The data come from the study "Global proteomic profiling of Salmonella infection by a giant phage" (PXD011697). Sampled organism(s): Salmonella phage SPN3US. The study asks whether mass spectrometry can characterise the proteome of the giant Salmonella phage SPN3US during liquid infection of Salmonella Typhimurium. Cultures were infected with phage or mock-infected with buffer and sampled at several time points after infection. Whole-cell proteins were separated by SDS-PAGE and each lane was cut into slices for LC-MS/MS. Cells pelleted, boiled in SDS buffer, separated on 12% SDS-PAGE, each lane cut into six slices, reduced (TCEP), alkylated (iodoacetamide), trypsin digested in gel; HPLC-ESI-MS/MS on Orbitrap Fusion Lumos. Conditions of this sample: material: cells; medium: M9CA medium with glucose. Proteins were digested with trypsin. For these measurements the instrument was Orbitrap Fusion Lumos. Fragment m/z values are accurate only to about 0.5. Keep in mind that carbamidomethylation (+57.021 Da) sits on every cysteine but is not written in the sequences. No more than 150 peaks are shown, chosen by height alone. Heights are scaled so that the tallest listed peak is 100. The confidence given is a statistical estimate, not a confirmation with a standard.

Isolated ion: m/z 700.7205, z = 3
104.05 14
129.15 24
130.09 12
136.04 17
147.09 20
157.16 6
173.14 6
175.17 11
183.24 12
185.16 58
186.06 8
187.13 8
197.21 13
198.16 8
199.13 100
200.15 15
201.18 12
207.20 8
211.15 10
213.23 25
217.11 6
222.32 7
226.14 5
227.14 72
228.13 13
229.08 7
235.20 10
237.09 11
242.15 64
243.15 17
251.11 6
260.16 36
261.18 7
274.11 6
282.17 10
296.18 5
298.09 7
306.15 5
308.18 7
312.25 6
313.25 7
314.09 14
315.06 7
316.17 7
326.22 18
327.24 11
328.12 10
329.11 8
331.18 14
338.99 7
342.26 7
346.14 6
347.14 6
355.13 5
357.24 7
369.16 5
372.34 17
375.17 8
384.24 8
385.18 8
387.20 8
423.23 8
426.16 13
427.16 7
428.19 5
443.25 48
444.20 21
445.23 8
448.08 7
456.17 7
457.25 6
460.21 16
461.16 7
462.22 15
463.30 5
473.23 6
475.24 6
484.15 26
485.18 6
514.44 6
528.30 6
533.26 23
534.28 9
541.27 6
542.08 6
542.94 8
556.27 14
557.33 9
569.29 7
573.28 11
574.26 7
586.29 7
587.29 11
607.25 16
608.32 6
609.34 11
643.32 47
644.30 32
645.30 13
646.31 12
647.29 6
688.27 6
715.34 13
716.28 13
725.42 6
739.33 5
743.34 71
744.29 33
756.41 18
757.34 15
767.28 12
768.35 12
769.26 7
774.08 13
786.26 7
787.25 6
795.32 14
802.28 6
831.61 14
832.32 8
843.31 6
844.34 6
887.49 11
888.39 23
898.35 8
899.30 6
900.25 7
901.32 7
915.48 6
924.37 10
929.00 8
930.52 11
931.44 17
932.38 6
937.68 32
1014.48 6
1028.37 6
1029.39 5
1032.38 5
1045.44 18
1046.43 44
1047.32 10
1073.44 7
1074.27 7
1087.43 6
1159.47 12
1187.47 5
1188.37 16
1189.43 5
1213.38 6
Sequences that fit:
1) LIVIDSGSKDETVPLASDLK, 99%
Modifications: none
Formula: C92H158N22O33
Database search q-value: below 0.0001
Neutral mass: 2099.140 Da
Stretches of unproven order: S6-V13
Identified fragments:
147.09: y1
260.16: y2
375.17: y3
462.22: y4
533.26: y5
646.31: y6
743.34: y7
372.34: y7²⁺
774.08: y15²⁺
831.61: y16²⁺
888.39: y17²⁺
937.68: y18²⁺
227.14: b2
326.22: b3
242.15: y2-H2O
725.42: y7-H2O
308.18: b3-H2O
199.13: a2
463.30: y4 iso1
534.28: y5 iso1
647.29: y6 iso1
744.29: y7 iso1